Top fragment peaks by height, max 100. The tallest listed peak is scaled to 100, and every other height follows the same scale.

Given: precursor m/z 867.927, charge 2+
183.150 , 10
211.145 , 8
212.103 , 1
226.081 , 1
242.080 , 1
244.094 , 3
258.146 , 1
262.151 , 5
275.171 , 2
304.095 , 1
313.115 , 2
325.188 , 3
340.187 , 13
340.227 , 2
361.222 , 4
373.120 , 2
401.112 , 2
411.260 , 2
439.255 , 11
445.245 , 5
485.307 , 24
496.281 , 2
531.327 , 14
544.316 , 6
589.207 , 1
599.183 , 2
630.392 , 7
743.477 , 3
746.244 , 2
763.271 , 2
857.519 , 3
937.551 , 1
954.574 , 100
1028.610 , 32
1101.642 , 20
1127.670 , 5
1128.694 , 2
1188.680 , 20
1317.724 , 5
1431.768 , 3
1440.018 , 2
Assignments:
- 262.151: y2 +SR
- 361.222: y3 +V
- 531.327: y5 +GL
- 630.392: y6 +V
- 743.477: y7 +L
- 857.519: y8 +N
- 954.574: y9 +P
- 1101.642: y10 +F
- 1188.680: y11 +S
- 1317.724: y12 +E
- 1431.768: y13 +N
- 304.095: b3 +DGM
- 937.551: y9-NH3
- 401.112: b4-NH3
- 763.271: b7-H2O
- 212.103: internal PN
- 226.081: internal NE-H2O
- 244.094: internal NE
- 325.188: internal PNL
Best match: DGMNESFPNLVGLVSR
Conf.: very strong, 99%
PTMs: none
Formula: C74H119N21O25S
Calculated monoisotopic mass: 1733.8407 Da
Intensity explained: 60%
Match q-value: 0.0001
Source protein: Failed axon connections (LOC113495770, A0A7E5VQC0)
Position in protein: 284-299
Protein's organism: Trichoplusia ni
Residues the ladder does not order: D1-M3, G12-L13, S15-R16

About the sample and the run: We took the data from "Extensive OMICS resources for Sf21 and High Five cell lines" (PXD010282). Organisms in this study: Spodoptera frugiperda and Trichoplusia ni. Sample conditions: strain: High Five; material: cells; extract: tryptic peptides, high pH reversed-phase prefractionated; method: MaxQuant Andromeda peak list, HCD FTMS. Digest: trypsin. Note that fragments of known charge are reported as if singly charged.